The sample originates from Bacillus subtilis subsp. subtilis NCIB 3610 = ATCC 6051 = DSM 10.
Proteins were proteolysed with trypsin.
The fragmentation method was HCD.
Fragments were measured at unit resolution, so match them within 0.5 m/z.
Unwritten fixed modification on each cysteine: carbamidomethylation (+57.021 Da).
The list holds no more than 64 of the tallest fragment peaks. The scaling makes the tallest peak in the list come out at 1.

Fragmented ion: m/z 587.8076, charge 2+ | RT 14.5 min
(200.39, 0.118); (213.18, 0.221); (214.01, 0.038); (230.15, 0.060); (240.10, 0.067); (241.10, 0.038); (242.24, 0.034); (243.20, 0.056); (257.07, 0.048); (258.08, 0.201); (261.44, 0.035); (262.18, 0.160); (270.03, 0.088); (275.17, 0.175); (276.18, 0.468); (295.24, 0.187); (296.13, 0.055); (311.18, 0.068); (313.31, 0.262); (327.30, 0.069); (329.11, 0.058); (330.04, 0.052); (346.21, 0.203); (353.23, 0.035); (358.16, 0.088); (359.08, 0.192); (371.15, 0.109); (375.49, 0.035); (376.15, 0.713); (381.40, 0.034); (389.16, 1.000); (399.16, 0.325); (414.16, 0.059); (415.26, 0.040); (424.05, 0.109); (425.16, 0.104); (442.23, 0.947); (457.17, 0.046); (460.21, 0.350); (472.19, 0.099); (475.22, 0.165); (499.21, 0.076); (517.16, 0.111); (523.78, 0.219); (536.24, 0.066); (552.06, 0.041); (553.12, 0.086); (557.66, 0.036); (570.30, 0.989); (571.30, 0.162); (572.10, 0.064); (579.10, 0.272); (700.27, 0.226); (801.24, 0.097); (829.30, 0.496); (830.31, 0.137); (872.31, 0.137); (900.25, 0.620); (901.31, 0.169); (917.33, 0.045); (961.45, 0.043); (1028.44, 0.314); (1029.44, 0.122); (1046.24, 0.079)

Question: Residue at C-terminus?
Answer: Lysine (K).

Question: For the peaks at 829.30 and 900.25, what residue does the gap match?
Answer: Between the peaks lies a gap of 70.95, matching alanine (A), for which the residue mass is 71.04.

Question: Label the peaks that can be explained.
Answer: 275.17 = y2, 346.21 = y3, 475.22 = y4, 961.45 = y8, 472.19 = b4, 700.27 = b6, 829.30 = b7, 900.25 = b8, 1028.44 = b9, 257.07 = y2-18, 258.08 = y2-17, 329.11 = y3-17, 457.17 = y4-18, 553.12 = b5-18, 830.31 = b7 isotope, 901.31 = b8 isotope, 1029.44 = b9 isotope

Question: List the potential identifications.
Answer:
1. GREEVEEAKK	0.99

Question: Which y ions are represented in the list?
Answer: y2, y3, y4 and y8.

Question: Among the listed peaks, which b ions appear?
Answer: b4, b6, b7, b8 and b9.

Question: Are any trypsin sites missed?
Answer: 2 missed: after R2 and K9.